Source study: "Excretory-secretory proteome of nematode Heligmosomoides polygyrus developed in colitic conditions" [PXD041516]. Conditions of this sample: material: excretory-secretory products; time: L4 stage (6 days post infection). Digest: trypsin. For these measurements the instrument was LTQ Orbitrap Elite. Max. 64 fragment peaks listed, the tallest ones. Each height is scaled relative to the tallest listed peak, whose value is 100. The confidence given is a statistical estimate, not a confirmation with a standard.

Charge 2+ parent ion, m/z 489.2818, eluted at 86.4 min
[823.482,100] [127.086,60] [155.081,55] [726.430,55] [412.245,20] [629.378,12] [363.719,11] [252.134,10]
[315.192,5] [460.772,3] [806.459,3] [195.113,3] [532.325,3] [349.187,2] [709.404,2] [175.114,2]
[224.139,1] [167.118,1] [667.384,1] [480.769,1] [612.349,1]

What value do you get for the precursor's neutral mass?
First m/z − 1.00728, then × 2: 976.549 Da.

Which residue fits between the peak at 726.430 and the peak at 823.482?
Difference 97.052, in line with proline (P) (residue mass 97.053).

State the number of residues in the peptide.
9 amino acid residues.

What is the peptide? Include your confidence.
1. GPPPPPFLR (0.99)

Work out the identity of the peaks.
y7 (823.482), a2 (127.086), b2 (155.081), y6 (726.430), y7^2 (412.245), y5 (629.378), y6^2 (363.719), b3 (252.134), y5^2 (315.192), y8^2 (460.772), y7-NH3 (806.459), internal-PP (195.113), y4 (532.325), b4 (349.187), y6-NH3 (709.404), a3 (224.139), internal-PP-CO (167.118), prec-NH3^2 (480.769), y5-NH3 (612.349)

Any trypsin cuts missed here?
No site was missed.